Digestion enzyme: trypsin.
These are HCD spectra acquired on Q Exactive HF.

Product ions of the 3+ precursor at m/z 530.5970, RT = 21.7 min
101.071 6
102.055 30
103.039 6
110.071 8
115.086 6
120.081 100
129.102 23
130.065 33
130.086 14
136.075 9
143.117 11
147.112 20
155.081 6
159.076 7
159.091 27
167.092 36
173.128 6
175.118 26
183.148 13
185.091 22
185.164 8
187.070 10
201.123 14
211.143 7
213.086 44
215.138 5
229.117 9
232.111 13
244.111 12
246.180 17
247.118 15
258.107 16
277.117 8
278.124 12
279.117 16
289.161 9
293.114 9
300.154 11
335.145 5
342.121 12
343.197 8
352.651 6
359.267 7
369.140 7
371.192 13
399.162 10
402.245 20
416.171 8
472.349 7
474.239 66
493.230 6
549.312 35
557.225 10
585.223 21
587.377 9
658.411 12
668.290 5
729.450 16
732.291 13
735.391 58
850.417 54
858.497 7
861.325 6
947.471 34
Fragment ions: 147.112 y1, 246.180 y2, 359.267 y3, 472.349 y4, 587.377 y5, 658.411 y6, 729.450 y7, 858.497 y8, 342.121 b2, 585.223 b4, 293.114 b4++, 732.291 b5, 861.325 b6, 129.102 y1-H2O, 130.086 y1-NH3, 278.124 b2-CH4SO, 335.145 b3-CH4SO, 668.290 b5-CH4SO, 167.092 a1, 557.225 a4, 258.107 AAD internal, 300.154 ADL internal, 371.192 AADL internal, 102.055 immonium E, 110.071 immonium H, 120.081 immonium F, 159.091 immonium W
Candidate peptides:
  H[+57.0215]M[+15.9949]GWFEAADLIVK [40%]
  [+57.0215]-HM[+15.9949]GWFEAADLIVK [30%]
Same sequence; the site is what is uncertain.
Measured neutral mass: 1588.769 Da